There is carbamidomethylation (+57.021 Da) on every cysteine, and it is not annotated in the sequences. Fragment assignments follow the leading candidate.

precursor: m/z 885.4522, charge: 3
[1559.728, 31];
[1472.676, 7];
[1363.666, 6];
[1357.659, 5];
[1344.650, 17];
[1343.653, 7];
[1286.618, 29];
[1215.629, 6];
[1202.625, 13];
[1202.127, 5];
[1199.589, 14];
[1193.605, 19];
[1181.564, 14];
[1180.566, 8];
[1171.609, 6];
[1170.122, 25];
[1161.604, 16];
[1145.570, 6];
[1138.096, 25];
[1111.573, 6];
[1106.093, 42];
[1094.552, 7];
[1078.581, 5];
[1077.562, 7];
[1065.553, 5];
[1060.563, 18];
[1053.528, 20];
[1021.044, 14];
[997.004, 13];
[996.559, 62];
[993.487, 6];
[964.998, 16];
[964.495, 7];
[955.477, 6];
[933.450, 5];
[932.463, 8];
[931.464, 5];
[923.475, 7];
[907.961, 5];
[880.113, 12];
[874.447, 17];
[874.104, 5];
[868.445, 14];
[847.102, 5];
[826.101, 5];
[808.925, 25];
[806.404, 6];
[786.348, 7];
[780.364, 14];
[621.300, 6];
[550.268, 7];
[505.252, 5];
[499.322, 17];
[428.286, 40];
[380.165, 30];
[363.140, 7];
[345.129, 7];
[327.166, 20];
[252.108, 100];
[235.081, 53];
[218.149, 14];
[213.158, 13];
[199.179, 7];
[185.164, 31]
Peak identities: y(9)+ = 996.559, y(10)+ = 1111.573, y(14)++ = 808.925, y(20)++ = 1138.096, y(21)++ = 1202.127, b(2)+ = 252.108, b(3)+ = 380.165, b(5)+ = 550.268, b(8)+ = 923.475, y(10)-NH3+ = 1094.552, y(20)-CH4SO++ = 1106.093, y(21)-CH4SO++ = 1170.122, y(21)-NH3++ = 1193.605, b(2)-NH3+ = 235.081, b(3)-NH3+ = 363.140, b(20)-H2O++ = 1145.570, b(21)-NH3++ = 1181.564, y(21)++ iso1 = 1202.625
Best match: NHQGLLLM[Oxidation]DTTFRDAHQSLLATR (90%)
Formula: C113H184N36O36S
Monoisotopic mass: 2653.3395 Da
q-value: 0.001
Neutral mass: 2653.335 Da

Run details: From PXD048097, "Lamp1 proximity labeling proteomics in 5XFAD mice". Sampled organism(s): Mus musculus. Sample conditions: treatment: proximity labeling with Lamp1 bait. Digested with trypsin. For these measurements the instrument was Q Exactive and fragmentation was done by HCD.